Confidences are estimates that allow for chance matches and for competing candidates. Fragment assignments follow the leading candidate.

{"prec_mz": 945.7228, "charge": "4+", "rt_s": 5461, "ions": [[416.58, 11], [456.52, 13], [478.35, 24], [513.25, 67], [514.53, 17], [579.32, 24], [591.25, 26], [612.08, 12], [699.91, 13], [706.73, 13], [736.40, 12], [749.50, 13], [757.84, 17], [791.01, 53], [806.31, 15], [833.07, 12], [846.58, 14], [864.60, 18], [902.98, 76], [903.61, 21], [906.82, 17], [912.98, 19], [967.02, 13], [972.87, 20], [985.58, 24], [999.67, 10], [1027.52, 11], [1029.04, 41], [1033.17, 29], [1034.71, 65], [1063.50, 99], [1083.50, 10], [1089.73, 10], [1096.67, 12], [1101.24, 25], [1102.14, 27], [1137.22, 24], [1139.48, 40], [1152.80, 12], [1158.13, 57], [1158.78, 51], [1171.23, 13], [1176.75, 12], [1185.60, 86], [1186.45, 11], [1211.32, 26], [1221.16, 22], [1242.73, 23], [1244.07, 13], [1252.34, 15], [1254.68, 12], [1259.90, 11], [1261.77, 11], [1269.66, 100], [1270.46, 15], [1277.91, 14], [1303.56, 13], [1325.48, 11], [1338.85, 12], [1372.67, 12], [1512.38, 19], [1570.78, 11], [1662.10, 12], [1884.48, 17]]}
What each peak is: b_5 = 478.35 | y_5 = 513.25 | b_10²⁺ = 514.53 | y_13²⁺ = 736.40 | y_22³⁺ = 791.01 | b_9-H2O = 846.58 | b_9 = 864.60 | y_27³⁺ = 972.87 | y_9 = 985.58 | b_10 = 1027.52 | y_19²⁺ = 1029.04 | y_21²⁺ = 1137.22 | y_32³⁺ = 1139.48 | y_22-H2O²⁺ = 1176.75 | y_22²⁺ = 1185.60 | y_23²⁺ = 1221.16 | b_12 = 1242.73 | y_24²⁺ = 1269.66 | b_29²⁺ = 1512.38 | y_14 = 1570.78
Peptide: LGHGLLSGEYSKPAPESGDGEQVTEQKEVQ[+0.9840]DGIAPR
Match confidence: highly likely, 85%
Modifications: deamidation on Q30 | Chemical formula: C161H255N45O60 | Monoisotopic mass: 3778.8286 Da | Intensity explained: 40% | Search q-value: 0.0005 | Protein's organism: Bos taurus | Stretches of unproven order: L1-G4, L6-E9, S11-K12, E16-S17, G18-Q22, T24-K27, E28-V29, Q30-D31, G32-R36

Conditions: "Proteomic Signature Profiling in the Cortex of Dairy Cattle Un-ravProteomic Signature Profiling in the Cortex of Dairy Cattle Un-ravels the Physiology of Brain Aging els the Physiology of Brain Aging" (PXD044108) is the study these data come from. The sample was prepared from Bos taurus. Recorded for this sample: material: brain cortex; health: healthy; treatment: adult (7-12 years). Proteolytic enzyme: trypsin. Fragment spectra were generated by CID and measured on LTQ Orbitrap. Fragment masses are of low resolution, good to about 0.5 m/z.